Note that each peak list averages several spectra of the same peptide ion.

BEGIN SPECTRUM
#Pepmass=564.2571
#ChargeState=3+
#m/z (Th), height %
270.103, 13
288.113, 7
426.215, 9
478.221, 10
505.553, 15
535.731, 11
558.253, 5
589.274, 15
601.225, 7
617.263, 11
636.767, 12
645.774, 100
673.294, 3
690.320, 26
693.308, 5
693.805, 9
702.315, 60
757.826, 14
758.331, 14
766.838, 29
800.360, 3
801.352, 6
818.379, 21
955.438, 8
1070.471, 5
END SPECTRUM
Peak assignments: 426.215 y3 +HNR; 589.274 y4 +Y; 690.320 y5 +T; 818.379 y6 +Q; 955.438 y7 +H; 478.221 y7++; 535.731 y8++ +D; 617.263 y9++ +Y; 645.774 y10++ +G; 702.315 y11++ +I; 766.838 y12++ +E; 288.113 b3 +GTE; 673.294 y5-NH3; 800.360 y6-H2O; 801.352 y6-NH3; 636.767 y10-H2O++; 693.805 y11-NH3++; 757.826 y12-H2O++; 758.331 y12-NH3++; 270.103 b3-H2O
Top candidate: GTEIGYDHQTYHNR
Estimated confidence: confident, 99%
Formula: C72H103N23O25 | Monoisotopic mass: 1689.7495 Da | Order not fixed by the main ion series: G1-T2, H12-R14

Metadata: Species: Zea mays. How were the ions fragmented? By CID.